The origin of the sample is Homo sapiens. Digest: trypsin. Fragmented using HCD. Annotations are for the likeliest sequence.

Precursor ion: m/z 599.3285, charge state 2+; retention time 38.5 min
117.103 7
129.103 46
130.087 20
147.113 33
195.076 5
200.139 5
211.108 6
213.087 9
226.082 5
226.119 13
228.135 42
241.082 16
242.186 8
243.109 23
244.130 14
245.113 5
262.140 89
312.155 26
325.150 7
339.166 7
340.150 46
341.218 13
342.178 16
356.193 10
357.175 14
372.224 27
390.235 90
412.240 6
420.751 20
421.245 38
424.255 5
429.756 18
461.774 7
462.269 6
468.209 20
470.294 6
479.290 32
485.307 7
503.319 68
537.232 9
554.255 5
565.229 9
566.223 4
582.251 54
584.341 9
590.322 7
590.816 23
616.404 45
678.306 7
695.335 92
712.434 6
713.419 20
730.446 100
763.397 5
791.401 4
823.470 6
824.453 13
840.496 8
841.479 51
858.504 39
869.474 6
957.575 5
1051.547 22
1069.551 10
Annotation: 147.113 [y1+ +K], 262.140 [y2+ +D], 390.235 [y3+ +K], 503.319 [y4+ +I], 616.404 [y5+ +L], 730.446 [y6+ +N], 858.504 [y7+ +Q], 429.756 [y7++], 957.575 [y8+ +V], 479.290 [y8++], 241.082 [b2+ +(pyro)-QE], 340.150 [b3+ +V], 468.209 [b4+ +Q], 582.251 [b5+ +N], 695.335 [b6+ +L], 1051.547 [b9+ +IKD], 129.103 [y1-H2O+], 130.087 [y1-NH3+], 244.130 [y2-H2O+], 245.113 [y2-NH3+], 372.224 [y3-H2O+], 485.307 [y4-H2O+], 712.434 [y6-H2O+], 713.419 [y6-NH3+], 840.496 [y7-H2O+], 841.479 [y7-NH3+], 420.751 [y7-H2O++], 421.245 [y7-NH3++], 565.229 [b5-NH3+], 678.306 [b6-NH3+], 213.087 [a2+], 312.155 [a3+], 554.255 [a5+], 590.322 [prec-H2O++], 590.816 [prec-NH3++], 200.139 [int(VQ-CO)], 228.135 [int(VQ)], 242.186 [int(IK)], 243.109 [int(QN)], 339.166 [int(EVQ-H2O)], 341.218 [int(NLI)], 342.178 [int(VQN)], 356.193 [int(QNL)], 357.175 [int(EVQ)], 470.294 [int(LIKD)]
ID: (pyro)-QEVQNLIKDK, probability 99%
Modified residues: cyclisation to pyroglutamate on the N-terminus; Calculated monoisotopic mass: 1196.6401 Da; Precursor mass error: +2.0 ppm; Source protein: Dihydropyrimidinase-related protein 3 (DPYSL3, Q14195); Protein positions: 150-159; Protein's organism: Homo sapiens; Measured neutral mass: 1196.642 Da